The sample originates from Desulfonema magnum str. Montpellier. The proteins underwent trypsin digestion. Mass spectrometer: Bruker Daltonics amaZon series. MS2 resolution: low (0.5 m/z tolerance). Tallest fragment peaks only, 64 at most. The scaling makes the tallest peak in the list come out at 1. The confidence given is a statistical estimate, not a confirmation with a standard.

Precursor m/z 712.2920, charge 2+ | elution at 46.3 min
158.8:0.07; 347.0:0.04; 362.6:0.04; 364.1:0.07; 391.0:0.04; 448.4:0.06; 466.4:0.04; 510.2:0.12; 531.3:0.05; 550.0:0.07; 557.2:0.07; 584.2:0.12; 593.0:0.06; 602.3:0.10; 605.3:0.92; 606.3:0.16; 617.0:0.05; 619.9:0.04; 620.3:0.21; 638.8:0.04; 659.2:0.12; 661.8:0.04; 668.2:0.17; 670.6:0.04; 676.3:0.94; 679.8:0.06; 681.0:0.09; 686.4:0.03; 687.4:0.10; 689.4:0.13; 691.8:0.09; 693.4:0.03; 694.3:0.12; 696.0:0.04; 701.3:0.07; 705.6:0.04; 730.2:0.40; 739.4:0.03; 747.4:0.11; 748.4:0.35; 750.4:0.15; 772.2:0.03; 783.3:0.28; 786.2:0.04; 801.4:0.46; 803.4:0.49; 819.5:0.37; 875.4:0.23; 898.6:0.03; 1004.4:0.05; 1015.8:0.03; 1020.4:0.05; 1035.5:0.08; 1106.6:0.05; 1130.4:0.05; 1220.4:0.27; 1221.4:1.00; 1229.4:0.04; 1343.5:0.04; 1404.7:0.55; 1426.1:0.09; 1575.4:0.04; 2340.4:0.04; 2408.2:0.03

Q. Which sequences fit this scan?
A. TTWC(cam)AGAAPSGC(cam)GK
Certainty: 0.99

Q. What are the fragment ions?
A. 347.0 = y3-NH3+, 364.1 = y3+, 531.3 = b4-H2O+, 602.3 = b5-H2O+, 605.3 = y6+, 606.3 = y6+ 13C, 620.3 = b5+, 659.2 = b6-H2O+, 661.8 = y13++, 676.3 = y7+, 730.2 = b7-H2O+, 747.4 = y8+, 748.4 = b7+, 786.2 = y9-H2O+, 801.4 = b8-H2O+, 819.5 = b8+, 875.4 = y10+, 1035.5 = y11+, 1220.4 = b12+, 1221.4 = y12+